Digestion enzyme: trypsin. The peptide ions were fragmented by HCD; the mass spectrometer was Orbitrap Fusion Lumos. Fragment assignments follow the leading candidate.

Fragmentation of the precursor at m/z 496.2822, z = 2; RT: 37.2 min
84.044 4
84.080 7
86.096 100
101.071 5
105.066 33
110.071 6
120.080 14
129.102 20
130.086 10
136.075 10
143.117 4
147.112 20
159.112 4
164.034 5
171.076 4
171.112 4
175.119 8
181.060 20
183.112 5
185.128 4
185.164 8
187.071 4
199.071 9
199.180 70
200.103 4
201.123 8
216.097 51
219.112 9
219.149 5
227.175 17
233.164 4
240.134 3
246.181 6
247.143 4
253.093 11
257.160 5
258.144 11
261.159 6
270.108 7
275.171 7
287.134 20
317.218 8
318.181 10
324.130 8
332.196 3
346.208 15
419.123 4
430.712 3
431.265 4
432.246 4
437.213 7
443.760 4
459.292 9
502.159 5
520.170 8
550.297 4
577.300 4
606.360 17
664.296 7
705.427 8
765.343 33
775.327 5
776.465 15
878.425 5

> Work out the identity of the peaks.
m/z 84.044: Q-NH3 immonium
m/z 84.080: K-NH3 immonium
m/z 86.096: L/I immonium
m/z 101.071: Q immonium
m/z 120.080: F immonium
m/z 129.102: y1-H2O+
m/z 130.086: y1-NH3+
m/z 143.117: AV-CO internal
m/z 147.112: y1+
m/z 171.112: AV internal
m/z 185.128: LA internal
m/z 199.071: b2-NH3+
m/z 200.103: QA internal
m/z 216.097: b2+
m/z 219.149: VF-CO internal
m/z 233.164: FL-CO internal
m/z 247.143: VF internal
m/z 257.160: y2-H2O+
m/z 258.144: y2-NH3+
m/z 261.159: FL internal
m/z 270.108: b3-NH3+
m/z 275.171: y2+
m/z 287.134: b3+
m/z 318.181: AVF internal
m/z 332.196: FLA internal
m/z 346.208: y3+
m/z 431.265: AVFL internal
m/z 459.292: y4+
m/z 606.360: y5+
m/z 705.427: y6+
m/z 776.465: y7+

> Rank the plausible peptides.
SQAVFLAQK
Match confidence: secure, 99%
Competing matches: none

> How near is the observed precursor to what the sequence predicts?
The theoretical value, m/z 496.2822, yields a relative error of 0.0 ppm.